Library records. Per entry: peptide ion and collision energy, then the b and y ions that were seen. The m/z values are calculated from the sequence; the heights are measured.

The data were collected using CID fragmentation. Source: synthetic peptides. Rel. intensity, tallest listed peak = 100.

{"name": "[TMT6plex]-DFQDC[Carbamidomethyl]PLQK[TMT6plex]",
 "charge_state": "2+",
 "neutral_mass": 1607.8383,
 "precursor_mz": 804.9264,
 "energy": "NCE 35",
 "Mz": [345.197, 376.276, 492.266, 504.334, 617.418, 620.324, 714.471, 735.351, 874.502, 895.382, 989.529, 992.435, 1105.519, 1117.587, 1233.577, 1264.656],
 "h": [12, 15, 8, 9, 3, 10, 32, 100, 84, 18, 11, 1, 9, 5, 13, 14],
 "assignment": ["b1", "y1", "b2", "y2", "y3", "b3", "y4", "b4", "y5", "b5", "y6", "b6", "b7", "y7", "b8", "y8"]}

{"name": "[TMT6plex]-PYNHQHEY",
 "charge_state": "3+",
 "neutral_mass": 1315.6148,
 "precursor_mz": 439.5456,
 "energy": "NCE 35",
 "Mz": [182.081, 311.124, 327.223, 357.154, 371.198, 414.175, 435.227, 448.183, 490.286, 495.707, 503.756, 568.278, 576.241, 604.329, 713.300, 741.388, 869.447],
 "h": [23, 8, 15, 27, 17, 6, 2, 6, 27, 31, 60, 100, 15, 23, 4, 4, 10],
 "assignment": ["y1", "y2", "b1", "y5++", "b4++", "y6++", "b5++", "y3", "b2", "y7++", "b6++", "b7++", "y4", "b3", "y5", "b4", "b5"]}

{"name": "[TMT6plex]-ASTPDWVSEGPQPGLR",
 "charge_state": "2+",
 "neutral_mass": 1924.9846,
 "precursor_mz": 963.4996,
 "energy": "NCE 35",
 "Mz": [301.207, 388.239, 427.230, 442.277, 489.287, 667.389, 701.367, 719.360, 724.410, 853.453, 887.446, 940.485, 986.514, 1039.553, 1073.547, 1202.589, 1225.632, 1259.611, 1340.659, 1437.712, 1484.722, 1538.760, 1625.792, 1638.796, 1751.880],
 "h": [7, 13, 2, 11, 26, 6, 95, 1, 68, 6, 16, 28, 16, 12, 7, 32, 100, 7, 3, 58, 16, 8, 17, 1, 7],
 "assignment": ["b1", "b2", "y8++", "y4", "b3", "y6", "b5", "y13++", "y7", "y8", "b6", "y9", "b7", "y10", "b8", "b9", "y11", "b10", "y12", "y13", "b12", "y14", "y15", "b14", "b15"]}

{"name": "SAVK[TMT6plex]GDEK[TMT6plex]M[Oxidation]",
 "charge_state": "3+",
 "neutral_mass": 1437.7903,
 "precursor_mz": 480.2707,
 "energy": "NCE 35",
 "Mz": [159.076, 166.053, 258.145, 262.159, 308.205, 326.681, 336.716, 384.194, 394.229, 412.705, 458.750, 523.311, 591.334, 615.403, 637.379, 640.868, 652.354, 672.424, 767.381, 787.451, 824.402],
 "h": [3, 13, 5, 1, 7, 1, 1, 4, 8, 8, 100, 16, 52, 8, 63, 13, 11, 3, 3, 3, 5],
 "assignment": ["b2", "y1", "b3", "y2++", "b4++", "y3++", "b5++", "y4++", "b6++", "y5++", "b7++", "y2", "y6++", "b4", "b8++", "y7++", "y3", "b5", "y4", "b6", "y5"]}

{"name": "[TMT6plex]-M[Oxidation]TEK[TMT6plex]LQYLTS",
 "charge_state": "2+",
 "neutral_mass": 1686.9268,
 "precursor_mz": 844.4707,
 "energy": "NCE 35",
 "Mz": [377.206, 483.245, 539.323, 603.352, 607.296, 611.304, 684.883, 741.426, 791.949, 964.554, 1077.638, 1081.646, 1205.696, 1210.688, 1311.736],
 "h": [2, 2, 5, 32, 5, 2, 57, 100, 88, 2, 6, 8, 3, 4, 6],
 "assignment": ["b1", "y4", "b5++", "b6++", "b3", "y5", "b7++", "b8++", "b9++", "b4", "b5", "y7", "b6", "y8", "y9"]}

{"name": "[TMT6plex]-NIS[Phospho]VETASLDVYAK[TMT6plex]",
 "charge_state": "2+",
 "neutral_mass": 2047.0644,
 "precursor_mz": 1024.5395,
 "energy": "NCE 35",
 "Mz": [344.213, 376.276, 447.313, 457.297, 548.316, 598.840, 610.376, 624.296, 663.361, 709.445, 712.895, 723.364, 796.395, 824.472, 852.407, 937.556, 953.454, 1095.625, 1111.523, 1196.672, 1224.607, 1325.715, 1339.634, 1424.783, 1438.703, 1591.782, 1601.766, 1672.803, 1704.866],
 "h": [17, 49, 26, 25, 2, 6, 39, 3, 2, 100, 5, 5, 14, 39, 34, 27, 29, 26, 3, 43, 8, 38, 21, 25, 9, 6, 4, 7, 5],
 "assignment": ["b1", "y1", "y2", "b2", "y8++", "y9++", "y3", "b3", "y10++", "y4", "y11++", "b4", "y12++", "y5", "b5", "y6", "b6", "y8", "b8", "y9", "b9", "y10", "b10", "y11", "b11", "y12", "b12", "b13", "y13"]}

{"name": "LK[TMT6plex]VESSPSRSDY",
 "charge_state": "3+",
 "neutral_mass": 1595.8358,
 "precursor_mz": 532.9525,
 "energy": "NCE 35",
 "Mz": [182.081, 285.712, 350.234, 362.667, 384.140, 393.750, 406.183, 437.266, 449.699, 471.349, 514.220, 563.754, 570.418, 607.359, 627.273, 650.875, 699.460, 708.388, 724.326, 786.492, 811.358, 873.524, 898.390],
 "h": [11, 6, 56, 67, 11, 22, 17, 39, 17, 67, 61, 17, 33, 6, 17, 6, 39, 61, 100, 6, 33, 11, 56],
 "assignment": ["y1", "b3++", "b4++", "y6++", "y3", "b5++", "y7++", "b6++", "y8++", "b2", "y9++", "y10++", "b3", "b9++", "y5", "b10++", "b4", "b11++", "y6", "b5", "y7", "b6", "y8"]}

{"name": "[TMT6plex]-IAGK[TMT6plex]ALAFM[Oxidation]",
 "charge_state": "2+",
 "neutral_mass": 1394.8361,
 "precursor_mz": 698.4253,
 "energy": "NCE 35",
 "Mz": [313.122, 343.254, 384.159, 414.291, 414.789, 450.308, 471.313, 491.783, 497.243, 506.850, 527.302, 542.368, 568.280, 615.902, 828.571, 899.608, 925.538, 982.559, 1012.692, 1053.596, 1083.729, 1230.797],
 "h": [5, 16, 2, 11, 9, 17, 5, 2, 2, 62, 3, 100, 3, 100, 5, 5, 2, 8, 8, 17, 9, 2],
 "assignment": ["y2", "b1", "y3", "b2", "b4++", "b5++", "b3", "y7++", "y4", "b6++", "y8++", "b7++", "y5", "b8++", "b4", "b5", "y6", "y7", "b6", "y8", "b7", "b8"]}

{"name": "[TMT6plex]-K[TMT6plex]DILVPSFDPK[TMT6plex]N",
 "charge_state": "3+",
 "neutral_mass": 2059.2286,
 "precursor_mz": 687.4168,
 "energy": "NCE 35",
 "Mz": [294.189, 351.703, 408.273, 464.815, 490.319, 514.349, 517.279, 562.876, 566.814, 587.428, 606.392, 679.898, 702.398, 737.411, 815.539, 849.467, 928.623, 936.499, 1027.692, 1033.552, 1132.620, 1245.704, 1358.845],
 "h": [2, 25, 12, 59, 1, 100, 19, 3, 2, 49, 6, 2, 6, 62, 2, 3, 8, 4, 26, 30, 2, 1, 2],
 "assignment": ["y3++", "y4++", "b3++", "b4++", "y2", "b5++", "y7++", "b6++", "y8++", "b1", "b7++", "y10++", "y4", "y11++", "b3", "y5", "b4", "y6", "b5", "y7", "y8", "y9", "b8"]}

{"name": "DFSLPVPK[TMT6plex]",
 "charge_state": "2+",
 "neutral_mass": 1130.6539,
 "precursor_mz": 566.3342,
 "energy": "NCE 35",
 "Mz": [263.103, 335.228, 350.135, 376.276, 391.771, 435.287, 463.219, 473.328, 508.821, 560.271, 659.340, 669.450, 756.393, 869.566],
 "h": [3, 7, 5, 10, 2, 6, 26, 31, 1, 3, 16, 100, 4, 3],
 "assignment": ["b2", "y4++", "b3", "y1", "y5++", "y6++", "b4", "y2", "y7++", "b5", "b6", "y4", "b7", "y6"]}

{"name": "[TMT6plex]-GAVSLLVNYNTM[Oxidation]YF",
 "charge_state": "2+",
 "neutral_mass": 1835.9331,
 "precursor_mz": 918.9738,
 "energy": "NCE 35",
 "Mz": [287.192, 329.150, 358.229, 457.297, 476.185, 544.329, 577.233, 657.413, 691.276, 770.497, 854.339, 869.566, 968.382, 983.609, 1067.450, 1146.672, 1180.534, 1260.715, 1293.618, 1361.763, 1380.650, 1479.719, 1508.798],
 "h": [2, 5, 3, 10, 4, 5, 3, 35, 10, 43, 15, 100, 54, 21, 19, 31, 11, 10, 2, 7, 7, 2, 8],
 "assignment": ["b1", "y2", "b2", "b3", "y3", "b4", "y4", "b5", "y5", "b6", "y6", "b7", "y7", "b8", "y8", "b9", "y9", "b10", "y10", "b11", "y11", "y12", "b12"]}

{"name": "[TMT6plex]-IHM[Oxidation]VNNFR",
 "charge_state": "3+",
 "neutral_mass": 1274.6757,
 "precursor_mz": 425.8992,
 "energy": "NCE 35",
 "Mz": [175.119, 240.660, 275.640, 314.178, 322.187, 325.174, 343.254, 363.712, 398.692, 436.230, 467.222, 477.755, 480.313, 550.273, 551.289, 627.349, 649.342, 796.377],
 "h": [4, 35, 1, 100, 5, 3, 16, 31, 46, 16, 3, 5, 74, 78, 28, 4, 39, 5],
 "assignment": ["y1", "b2++", "y4++", "b3++", "y2", "y5++", "b1", "b4++", "y6++", "y3", "y7++", "b6++", "b2", "y4", "b7++", "b3", "y5", "y6"]}